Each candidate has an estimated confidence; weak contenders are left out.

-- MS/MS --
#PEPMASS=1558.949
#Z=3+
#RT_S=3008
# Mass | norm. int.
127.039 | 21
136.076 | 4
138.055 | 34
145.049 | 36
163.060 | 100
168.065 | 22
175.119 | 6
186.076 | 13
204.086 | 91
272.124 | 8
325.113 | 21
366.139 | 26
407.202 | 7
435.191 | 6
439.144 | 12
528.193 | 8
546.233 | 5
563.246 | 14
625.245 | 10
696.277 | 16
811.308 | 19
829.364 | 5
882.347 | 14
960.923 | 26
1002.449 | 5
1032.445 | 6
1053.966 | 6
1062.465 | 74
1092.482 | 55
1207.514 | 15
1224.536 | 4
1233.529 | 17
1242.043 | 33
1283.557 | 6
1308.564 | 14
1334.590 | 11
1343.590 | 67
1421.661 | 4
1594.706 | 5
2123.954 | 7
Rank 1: GVDYQPGGSSNLTDPLADASVC(mmts)DR, glycosylated (about 2191 Da of glycan, composition uncertain), taking the precursor as the M+1 isotope peak (0.90)
Neutral mass: 4673.825 Da
What each peak is: 204.086: HexNAc oxonium; 1062.465: b11; 1343.590: Y1^2; 1092.482: y10; 138.055: HexNAc fragment oxonium; 1242.043: Y0^2; 960.923: y19^2; 366.139: HexHexNAc oxonium; 168.065: HexNAc-2H2O oxonium; 811.308: y7; 696.277: y6; 1207.514: y11; 1308.564: y12; 563.246: b5; 882.347: y8; 186.076: HexNAc-H2O oxonium; 439.144: y3; 625.245: y5; 528.193: Hex2HexNAc oxonium; 272.124: b3; 435.191: b4; 175.119: y1; 1421.661: y13; 136.076: Y immonium

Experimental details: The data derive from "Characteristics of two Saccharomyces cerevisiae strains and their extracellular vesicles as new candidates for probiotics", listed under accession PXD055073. The sample is from Saccharomyces cerevisiae. Recorded for this sample: material: extracellular vesicles. Proteolytic enzyme: trypsin. The data come from Q Exactive.